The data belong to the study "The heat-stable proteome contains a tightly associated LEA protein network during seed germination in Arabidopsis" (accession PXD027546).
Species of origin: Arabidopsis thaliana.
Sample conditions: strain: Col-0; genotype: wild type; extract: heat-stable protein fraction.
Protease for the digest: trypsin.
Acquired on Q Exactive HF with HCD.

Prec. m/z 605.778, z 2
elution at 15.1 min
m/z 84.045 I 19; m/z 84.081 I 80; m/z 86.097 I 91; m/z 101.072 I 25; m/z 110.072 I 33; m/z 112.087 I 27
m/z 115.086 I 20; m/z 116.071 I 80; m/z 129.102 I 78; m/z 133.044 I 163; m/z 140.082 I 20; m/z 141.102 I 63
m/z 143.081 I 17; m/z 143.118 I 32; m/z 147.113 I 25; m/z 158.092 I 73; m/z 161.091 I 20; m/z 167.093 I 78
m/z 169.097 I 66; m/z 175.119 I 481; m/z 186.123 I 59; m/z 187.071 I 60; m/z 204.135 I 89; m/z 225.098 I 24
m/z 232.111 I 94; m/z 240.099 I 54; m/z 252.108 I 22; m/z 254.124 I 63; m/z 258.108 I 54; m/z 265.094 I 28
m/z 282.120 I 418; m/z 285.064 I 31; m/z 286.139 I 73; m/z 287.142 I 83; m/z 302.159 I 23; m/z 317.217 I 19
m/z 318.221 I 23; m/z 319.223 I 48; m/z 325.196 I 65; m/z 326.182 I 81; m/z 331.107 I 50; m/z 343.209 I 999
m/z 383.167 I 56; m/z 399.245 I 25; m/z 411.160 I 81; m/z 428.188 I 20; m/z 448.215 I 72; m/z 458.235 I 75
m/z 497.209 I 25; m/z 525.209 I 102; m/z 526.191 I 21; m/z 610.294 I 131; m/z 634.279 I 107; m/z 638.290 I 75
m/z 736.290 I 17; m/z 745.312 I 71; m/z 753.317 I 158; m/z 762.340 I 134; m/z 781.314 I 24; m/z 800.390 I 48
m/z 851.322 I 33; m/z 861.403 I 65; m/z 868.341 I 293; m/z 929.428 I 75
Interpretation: (cam)-SHENIDDPAR (40%); SH(cam)ENIDDPAR (35%)
Fragment ions under the best match:
  84.045 E-H2O immonium
  86.097 L/I immonium
  110.072 H immonium
  112.087 R-NH3 immonium
  141.102 int PA-CO
  158.092 y1-NH3
  169.097 int PA
  175.119 y1
  254.124 a2
  282.120 b2
  325.196 y3-H2O
  326.182 y3-NH3
  343.209 y3
  383.167 a3
  411.160 b3
  458.235 y4
  497.209 a4
  525.209 b4
  610.294 a5
  638.290 b5
  736.290 b6-NH3
  753.317 b6
  800.390 y7
  851.322 b7-NH3
  868.341 b7
  929.428 y8